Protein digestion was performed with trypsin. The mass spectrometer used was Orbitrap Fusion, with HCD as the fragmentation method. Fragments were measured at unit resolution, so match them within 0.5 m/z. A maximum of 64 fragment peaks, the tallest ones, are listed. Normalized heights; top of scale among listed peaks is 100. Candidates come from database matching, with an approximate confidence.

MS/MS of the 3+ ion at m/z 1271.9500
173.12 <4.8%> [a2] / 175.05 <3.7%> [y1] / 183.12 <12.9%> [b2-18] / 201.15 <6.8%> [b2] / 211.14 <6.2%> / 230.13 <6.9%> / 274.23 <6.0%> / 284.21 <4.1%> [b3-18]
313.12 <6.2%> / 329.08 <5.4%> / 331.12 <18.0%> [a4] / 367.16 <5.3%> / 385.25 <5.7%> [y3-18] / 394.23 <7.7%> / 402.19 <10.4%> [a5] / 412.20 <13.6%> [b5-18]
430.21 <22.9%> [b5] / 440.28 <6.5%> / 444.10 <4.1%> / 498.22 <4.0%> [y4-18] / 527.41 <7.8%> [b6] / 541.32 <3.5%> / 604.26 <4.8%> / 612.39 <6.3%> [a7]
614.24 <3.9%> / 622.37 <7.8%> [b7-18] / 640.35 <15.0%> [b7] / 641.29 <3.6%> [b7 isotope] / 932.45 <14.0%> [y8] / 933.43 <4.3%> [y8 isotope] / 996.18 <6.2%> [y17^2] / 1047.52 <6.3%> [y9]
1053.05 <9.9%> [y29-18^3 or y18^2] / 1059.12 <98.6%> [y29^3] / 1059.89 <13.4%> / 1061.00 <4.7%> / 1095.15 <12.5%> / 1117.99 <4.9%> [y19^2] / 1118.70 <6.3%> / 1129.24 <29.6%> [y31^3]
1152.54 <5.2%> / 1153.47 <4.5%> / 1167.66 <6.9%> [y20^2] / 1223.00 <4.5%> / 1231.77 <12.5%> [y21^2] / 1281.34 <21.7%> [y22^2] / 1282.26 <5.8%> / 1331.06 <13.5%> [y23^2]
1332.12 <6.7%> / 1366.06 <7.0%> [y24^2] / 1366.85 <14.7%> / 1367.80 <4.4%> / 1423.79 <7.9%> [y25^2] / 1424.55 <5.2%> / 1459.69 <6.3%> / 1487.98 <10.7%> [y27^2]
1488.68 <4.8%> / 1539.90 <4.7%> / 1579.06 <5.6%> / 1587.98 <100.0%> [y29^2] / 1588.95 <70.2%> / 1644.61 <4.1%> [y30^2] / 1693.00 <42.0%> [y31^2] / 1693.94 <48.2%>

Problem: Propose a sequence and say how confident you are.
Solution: VTTGAPIPCGADAVVQVEDTELIRESDDGTEELEVR
How sure: very strong, 99%

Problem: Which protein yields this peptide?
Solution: Gephyrin (Gphn, Q8BUV3), residues 444 to 479.

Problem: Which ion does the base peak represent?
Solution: The signal at m/z 1587.98 corresponds to y29^2, namely the last 29 residues (PCGADAVVQVEDTELIRESDDGTEELEVR), charge 2+.